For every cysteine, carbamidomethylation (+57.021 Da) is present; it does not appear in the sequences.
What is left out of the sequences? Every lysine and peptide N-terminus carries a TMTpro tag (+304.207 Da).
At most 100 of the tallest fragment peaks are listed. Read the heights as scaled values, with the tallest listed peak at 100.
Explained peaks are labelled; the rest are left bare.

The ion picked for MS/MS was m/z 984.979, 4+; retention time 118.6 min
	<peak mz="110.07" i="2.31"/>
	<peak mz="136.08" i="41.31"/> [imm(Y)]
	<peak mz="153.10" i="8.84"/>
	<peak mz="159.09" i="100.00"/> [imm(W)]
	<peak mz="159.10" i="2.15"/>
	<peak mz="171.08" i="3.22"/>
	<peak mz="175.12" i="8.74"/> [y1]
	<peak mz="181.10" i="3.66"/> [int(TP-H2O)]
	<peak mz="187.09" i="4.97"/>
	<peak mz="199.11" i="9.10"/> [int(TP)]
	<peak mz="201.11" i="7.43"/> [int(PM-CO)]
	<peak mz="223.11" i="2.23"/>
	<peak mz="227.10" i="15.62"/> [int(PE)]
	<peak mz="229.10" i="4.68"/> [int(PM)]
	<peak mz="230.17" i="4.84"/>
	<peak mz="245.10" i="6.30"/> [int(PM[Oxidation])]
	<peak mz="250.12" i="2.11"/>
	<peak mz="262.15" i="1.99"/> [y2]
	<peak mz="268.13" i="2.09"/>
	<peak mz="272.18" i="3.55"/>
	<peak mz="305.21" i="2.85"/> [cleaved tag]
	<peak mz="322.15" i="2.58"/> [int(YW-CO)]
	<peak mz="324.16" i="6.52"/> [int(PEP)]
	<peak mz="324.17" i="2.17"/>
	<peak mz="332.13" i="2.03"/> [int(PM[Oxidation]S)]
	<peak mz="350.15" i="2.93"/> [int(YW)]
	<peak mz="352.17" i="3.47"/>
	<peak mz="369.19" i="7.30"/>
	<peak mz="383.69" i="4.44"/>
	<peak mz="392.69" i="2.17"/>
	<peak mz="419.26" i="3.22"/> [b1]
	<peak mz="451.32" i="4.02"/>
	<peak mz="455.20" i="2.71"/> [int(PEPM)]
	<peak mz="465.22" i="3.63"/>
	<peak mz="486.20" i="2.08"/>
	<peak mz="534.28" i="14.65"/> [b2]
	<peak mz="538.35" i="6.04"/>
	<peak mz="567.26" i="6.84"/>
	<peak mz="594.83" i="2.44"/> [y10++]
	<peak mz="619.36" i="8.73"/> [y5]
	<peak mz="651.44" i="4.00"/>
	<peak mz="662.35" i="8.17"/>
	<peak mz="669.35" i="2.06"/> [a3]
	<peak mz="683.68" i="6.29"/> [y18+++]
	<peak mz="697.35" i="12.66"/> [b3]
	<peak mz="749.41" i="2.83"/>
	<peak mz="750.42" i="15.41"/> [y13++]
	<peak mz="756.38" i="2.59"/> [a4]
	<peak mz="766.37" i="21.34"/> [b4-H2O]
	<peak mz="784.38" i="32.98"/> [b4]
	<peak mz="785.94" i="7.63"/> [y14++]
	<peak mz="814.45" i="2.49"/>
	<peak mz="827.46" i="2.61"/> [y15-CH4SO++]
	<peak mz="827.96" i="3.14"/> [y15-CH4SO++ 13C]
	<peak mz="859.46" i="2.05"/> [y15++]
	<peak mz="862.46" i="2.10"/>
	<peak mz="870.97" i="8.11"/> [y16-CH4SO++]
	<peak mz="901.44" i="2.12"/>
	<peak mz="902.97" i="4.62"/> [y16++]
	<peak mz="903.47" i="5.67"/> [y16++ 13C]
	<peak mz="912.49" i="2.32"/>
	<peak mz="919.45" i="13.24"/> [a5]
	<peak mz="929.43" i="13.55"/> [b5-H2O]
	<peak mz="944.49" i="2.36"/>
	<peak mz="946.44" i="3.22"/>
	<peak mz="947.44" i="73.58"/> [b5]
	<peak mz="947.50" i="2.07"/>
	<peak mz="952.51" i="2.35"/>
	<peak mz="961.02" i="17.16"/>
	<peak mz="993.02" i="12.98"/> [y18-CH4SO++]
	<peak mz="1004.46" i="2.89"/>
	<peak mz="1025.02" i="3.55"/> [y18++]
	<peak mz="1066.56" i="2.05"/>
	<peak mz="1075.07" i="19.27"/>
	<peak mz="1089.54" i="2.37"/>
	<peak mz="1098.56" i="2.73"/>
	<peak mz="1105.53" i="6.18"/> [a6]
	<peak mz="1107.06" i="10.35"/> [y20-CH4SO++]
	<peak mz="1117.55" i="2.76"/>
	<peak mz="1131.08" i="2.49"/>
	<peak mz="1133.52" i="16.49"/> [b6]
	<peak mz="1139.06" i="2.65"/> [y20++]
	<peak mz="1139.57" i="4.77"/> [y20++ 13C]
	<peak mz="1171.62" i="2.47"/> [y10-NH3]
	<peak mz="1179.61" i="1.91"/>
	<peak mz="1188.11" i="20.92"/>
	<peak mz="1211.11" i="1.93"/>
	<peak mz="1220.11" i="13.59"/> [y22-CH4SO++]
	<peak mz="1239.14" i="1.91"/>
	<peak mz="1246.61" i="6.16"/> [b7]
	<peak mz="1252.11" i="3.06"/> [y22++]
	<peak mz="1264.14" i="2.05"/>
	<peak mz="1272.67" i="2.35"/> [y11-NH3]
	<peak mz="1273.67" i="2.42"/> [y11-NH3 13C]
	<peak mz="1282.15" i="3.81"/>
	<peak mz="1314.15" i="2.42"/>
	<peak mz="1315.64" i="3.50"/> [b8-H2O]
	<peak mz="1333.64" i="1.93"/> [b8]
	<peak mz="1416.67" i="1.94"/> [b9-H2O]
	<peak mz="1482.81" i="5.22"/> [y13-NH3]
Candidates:
1) NDYSYWLSTPEPMPM[Oxidation]SM[Oxidation]APITGENIRPFISR	high
2) NDYSYWLSTPEPM[Oxidation]PMSM[Oxidation]APITGENIRPFISR	very low
The site of the modification is ambiguous.
Modified residues: oxidation on M15 and oxidation on M17
Formula: C169[13C]7H267N41[15N]2O53S3
Calculated mass: 3935.8857 Da
Matched intensity: 74%
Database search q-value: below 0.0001
Protein's organism: Homo sapiens
Observed mass: 3935.887 Da

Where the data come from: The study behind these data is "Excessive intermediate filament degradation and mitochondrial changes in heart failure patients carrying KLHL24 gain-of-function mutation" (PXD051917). Derived from Homo sapiens. Digestion: trypsin. These are HCD spectra acquired on Orbitrap Exploris 480.